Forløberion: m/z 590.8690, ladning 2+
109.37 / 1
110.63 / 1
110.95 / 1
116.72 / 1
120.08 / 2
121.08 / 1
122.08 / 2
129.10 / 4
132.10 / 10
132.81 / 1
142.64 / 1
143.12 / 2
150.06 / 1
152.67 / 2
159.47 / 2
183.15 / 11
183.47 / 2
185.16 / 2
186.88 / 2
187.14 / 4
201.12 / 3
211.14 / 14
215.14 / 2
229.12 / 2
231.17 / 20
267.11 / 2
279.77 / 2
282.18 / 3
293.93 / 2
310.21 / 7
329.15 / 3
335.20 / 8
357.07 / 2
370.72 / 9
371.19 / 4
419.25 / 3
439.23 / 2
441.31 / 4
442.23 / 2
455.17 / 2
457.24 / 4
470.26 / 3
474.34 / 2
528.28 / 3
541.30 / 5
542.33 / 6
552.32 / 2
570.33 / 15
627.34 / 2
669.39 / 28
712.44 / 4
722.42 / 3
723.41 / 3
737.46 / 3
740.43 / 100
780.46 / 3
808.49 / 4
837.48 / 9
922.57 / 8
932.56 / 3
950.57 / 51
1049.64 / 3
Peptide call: KAQEIVAPIVL
Posterior probability: 99%
Competing matches: nothing close
Precursor error: +0.6 ppm
Share of listed intensity explained: 82%
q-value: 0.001
From protein: ANK_REP_REGION domain-containing protein (CELE_T07C4.3, A0A8S4SL88)
Residues: 274-284
Species: Caenorhabditis elegans
Fragment annotation:
- y1+, 132.10
- internal PI-CO, 183.15
- internal PI, 211.14
- y2+, 231.17
- internal API, 282.18
- internal PIV, 310.21
- internal AQE, 329.15
- b6++, 335.20
- b7++, 370.72
- internal QEI, 371.19
- b8++, 419.25
- b4-H2O+, 439.23
- y4+, 441.31
- internal AQEI, 442.23
- b4+, 457.24
- internal QEIV, 470.26
- a5+, 542.33
- b5-H2O+, 552.32
- b5+, 570.33
- b6+, 669.39
- a7+, 712.44
- b7-H2O+, 722.42
- b7-NH3+, 723.41
- b7+, 740.43
- b8+, 837.48
- a9+, 922.57
- b9-H2O+, 932.56
- b9+, 950.57
- b10+, 1049.64

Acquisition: Sample from Caenorhabditis elegans. Experimental condition: strain: syp-4::ha(ie29); gfp::cosa-1(meIs8); genotype: HA-tagged SYP-4, GFP-tagged COSA-1; material: meiotic nuclei from germline; time: young adult (48 hours after L1); medium: peptone-enriched nematode growth medium with E. coli OP50; treatment: bait: anti-HA antibody (SYP-4::HA); extract: anti-HA immunoprecipitation, in-gel digestion. Digestion of the proteins employed chymotrypsin.